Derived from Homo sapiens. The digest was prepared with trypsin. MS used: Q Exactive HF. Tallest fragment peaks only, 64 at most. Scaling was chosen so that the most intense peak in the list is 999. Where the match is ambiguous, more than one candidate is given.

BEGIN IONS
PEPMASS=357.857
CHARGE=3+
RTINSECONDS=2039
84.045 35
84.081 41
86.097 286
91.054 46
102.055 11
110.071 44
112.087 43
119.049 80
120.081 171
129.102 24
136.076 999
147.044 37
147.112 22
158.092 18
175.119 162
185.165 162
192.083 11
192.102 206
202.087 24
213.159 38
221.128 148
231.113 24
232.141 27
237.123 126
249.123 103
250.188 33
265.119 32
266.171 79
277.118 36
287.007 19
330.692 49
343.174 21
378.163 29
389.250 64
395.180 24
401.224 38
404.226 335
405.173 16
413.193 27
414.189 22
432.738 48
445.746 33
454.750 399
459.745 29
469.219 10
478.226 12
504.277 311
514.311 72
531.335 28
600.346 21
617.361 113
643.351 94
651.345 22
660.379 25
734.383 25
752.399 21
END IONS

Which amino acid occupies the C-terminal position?
Arginine (R).

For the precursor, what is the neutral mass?
(m/z − 1.00728) × 3 = 1070.549 Da.

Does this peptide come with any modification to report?
Negative.

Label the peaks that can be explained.
  175.119 y1
  531.335 y4
  266.171 y4++
  660.379 y5
  330.692 y5++
  404.226 y6++
  454.750 y7++
  265.119 b2
  158.092 y1-NH3
  401.224 y3-NH3
  514.311 y4-NH3
  643.351 y5-NH3
  445.746 y7-H2O++
  237.123 a2
  221.128 int. TF-CO
  231.113 int. TF-H2O
  249.123 int. TF
  277.118 int. FE
  378.163 int. TFE
  84.045 imm E-H2O
  86.097 imm L/I
  102.055 imm E
  112.087 imm R-NH3
  120.081 imm F
  136.076 imm Y

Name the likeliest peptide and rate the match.
YTFELSRR - 99%

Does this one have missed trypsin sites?
The count is 1, after R7.

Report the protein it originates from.
Vitamin D-binding protein (GC, P02774), residues 346 to 353.

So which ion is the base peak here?
At m/z 136.076 the ion is imm Y, which denotes the immonium ion of tyrosine.

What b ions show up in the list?
b2.